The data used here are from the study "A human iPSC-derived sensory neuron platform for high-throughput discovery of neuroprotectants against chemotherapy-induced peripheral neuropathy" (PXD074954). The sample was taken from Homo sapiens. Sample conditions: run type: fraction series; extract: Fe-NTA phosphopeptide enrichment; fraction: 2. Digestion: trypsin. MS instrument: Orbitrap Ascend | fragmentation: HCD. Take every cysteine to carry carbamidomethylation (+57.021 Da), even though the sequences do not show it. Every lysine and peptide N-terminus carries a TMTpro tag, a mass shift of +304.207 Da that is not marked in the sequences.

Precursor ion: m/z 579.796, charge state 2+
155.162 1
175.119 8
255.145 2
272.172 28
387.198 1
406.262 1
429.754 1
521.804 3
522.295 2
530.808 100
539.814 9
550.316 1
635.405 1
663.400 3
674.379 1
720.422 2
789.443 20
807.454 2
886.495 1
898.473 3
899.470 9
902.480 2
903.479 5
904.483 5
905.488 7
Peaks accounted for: 175.119 is y1, 255.145 is y2-17, 272.172 is y2, 406.262 is b1, 530.808 is prec-98^2, 550.316 is b3, 635.405 is a4, 663.400 is b4, 720.422 is b5, 789.443 is b6-98, 886.495 is b7-98
First choice: TSGLGS(+79.97)PR
Estimated confidence: 0.99
Modified residues: phosphorylation on S6
Calculated monoisotopic mass: 1157.5766 Da
Bond coverage: 6 of 7
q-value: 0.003
Neutral mass: 1157.577 Da
Residues the ladder does not order: S2-G3